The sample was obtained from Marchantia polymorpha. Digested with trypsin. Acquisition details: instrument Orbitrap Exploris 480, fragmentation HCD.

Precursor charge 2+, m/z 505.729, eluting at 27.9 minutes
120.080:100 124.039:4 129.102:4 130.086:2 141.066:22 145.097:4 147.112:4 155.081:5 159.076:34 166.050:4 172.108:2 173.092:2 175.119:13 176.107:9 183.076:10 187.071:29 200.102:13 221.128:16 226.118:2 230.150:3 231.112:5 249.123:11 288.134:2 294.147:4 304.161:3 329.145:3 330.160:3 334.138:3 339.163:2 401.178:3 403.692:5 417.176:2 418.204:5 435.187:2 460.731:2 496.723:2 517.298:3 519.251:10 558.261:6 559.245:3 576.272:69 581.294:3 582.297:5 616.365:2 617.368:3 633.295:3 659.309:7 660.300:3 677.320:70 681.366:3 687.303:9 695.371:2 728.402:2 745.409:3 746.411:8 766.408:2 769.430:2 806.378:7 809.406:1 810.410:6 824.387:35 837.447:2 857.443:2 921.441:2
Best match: GEFTGTNER
Assignment confidence: 0.99
Modifications: none | Theoretical neutral mass: 1009.4465 Da | Share of listed intensity explained: 73% | Bond coverage: 7 of 8 | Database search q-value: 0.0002 | Precursor neutral mass: 1009.443 Da | Residues whose order the peaks leave open: G1-E2
Peak annotations:
  175.12 y1
  304.16 y2
  418.20 y3
  519.25 y4
  576.27 y5
  677.32 y6
  339.16 y6^2
  824.39 y7
  187.07 b2
  334.14 b3
  435.19 b4
  401.18 y3-17
  558.26 y5-18
  559.25 y5-17
  659.31 y6-18
  330.16 y6-18^2
  806.38 y7-18
  403.69 y7-18^2
  417.18 b4-18
  159.08 a2
  496.72 p-18^2
  221.13 internal FT-28
  231.11 internal FT-18
  249.12 internal FT
  120.08 imm F